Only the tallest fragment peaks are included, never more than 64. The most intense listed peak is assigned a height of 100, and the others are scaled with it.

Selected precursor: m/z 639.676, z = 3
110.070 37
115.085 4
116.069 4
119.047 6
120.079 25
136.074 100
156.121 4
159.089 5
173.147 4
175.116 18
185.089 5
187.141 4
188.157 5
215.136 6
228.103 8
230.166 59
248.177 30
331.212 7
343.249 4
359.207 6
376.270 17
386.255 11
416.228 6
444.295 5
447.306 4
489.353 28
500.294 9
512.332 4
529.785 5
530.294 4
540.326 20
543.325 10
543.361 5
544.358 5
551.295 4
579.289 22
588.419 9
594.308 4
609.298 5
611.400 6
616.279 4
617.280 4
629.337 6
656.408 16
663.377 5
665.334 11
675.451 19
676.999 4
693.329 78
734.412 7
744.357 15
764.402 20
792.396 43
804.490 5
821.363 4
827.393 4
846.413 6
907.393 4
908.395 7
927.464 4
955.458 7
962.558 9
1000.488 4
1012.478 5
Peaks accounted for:
ion	m/z
y_2	489.353
y_3	588.419
y_4	675.451
y_5	804.490
y_7	962.558
b_1	359.207
b_2	416.228
b_3	579.289
b_4	693.329
b_5	792.396
b_6	955.458
b_7	1012.478
a_1	331.212
a_3	551.295
a_4	665.334
a_5	764.402
a_6	927.464
internal SVK(tmt)	544.358
imm Y	136.074
tag ion	230.166
Best candidate: (tmt)-EGYNVYGTESVK(tmt)I
Reliability: near certain
Mods: a TMT 6/10/11-plex tag on the N-terminus and a TMT 6/10/11-plex tag on K12
Molecular formula: C81[13C]8H139N17[15N]2O27
Share of listed intensity explained: 55%
Bonds covered: 11 of 12
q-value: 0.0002
Organism: Mus musculus
Observed mass: 1916.006 Da
Residues the ladder does not order: K12-I13

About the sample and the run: The biological material was derived from Mus musculus. Sample conditions: run type: fraction series; material: striatum; mixed conditions: vehicle + L-dopa and sitagliptin + L-dopa; fraction: fraction 09. enzyme=trypsin. Fragmentation: HCD; instrument: Orbitrap Exploris 240.